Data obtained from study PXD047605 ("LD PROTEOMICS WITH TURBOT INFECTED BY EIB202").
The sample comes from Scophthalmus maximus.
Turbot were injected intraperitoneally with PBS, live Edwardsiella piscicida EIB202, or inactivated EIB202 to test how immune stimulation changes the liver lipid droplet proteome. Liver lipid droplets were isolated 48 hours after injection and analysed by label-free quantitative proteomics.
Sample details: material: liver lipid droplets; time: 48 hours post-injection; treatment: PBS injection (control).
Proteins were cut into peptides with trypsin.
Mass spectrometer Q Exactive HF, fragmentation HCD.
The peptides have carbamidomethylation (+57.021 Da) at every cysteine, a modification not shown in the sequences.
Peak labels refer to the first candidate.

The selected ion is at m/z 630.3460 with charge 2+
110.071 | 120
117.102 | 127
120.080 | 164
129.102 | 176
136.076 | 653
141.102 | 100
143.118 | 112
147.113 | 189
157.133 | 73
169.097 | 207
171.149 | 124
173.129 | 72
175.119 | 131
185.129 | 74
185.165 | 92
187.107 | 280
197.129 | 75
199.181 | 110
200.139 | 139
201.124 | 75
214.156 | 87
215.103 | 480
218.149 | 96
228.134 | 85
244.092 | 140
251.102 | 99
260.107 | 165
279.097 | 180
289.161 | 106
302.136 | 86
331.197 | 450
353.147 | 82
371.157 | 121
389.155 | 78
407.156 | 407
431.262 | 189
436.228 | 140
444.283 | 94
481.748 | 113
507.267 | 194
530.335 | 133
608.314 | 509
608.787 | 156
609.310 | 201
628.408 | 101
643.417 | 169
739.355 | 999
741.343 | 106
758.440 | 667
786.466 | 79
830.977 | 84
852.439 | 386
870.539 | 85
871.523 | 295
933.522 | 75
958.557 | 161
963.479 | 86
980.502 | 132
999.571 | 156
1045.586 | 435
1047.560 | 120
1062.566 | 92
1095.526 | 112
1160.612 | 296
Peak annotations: 147.113 (y1 +K) | 218.149 (y2 +A) | 431.262 (y4 +NV) | 530.335 (y5 +V) | 643.417 (y6 +L) | 758.440 (y7 +D) | 871.523 (y8 +I) | 958.557 (y9 +S) | 1045.586 (y10 +S) | 1160.612 (y11 +D) | 215.103 (b2 +VD) | 302.136 (b3 +S) | 129.102 (y1-H2O) | 200.139 (y2-H2O) | 201.124 (y2-NH3) | 371.157 (b4-H2O) | 187.107 (a2)
Peptide matches:
1) VDSSIDLVNVAK (prob. 99%)
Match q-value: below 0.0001; Residues the ladder does not order: N9-V10
Likely interfering peptide: YDQIMTAFGGR (2+), giving 175.119 (y1) | 279.097 (b2) | 289.161 (y3) | 407.156 (b3) | 436.228 (y4) | 507.267 (y5) | 608.314 (y6) | 739.355 (y7) | 852.439 (y8) | 980.502 (y9) | 1095.526 (y10)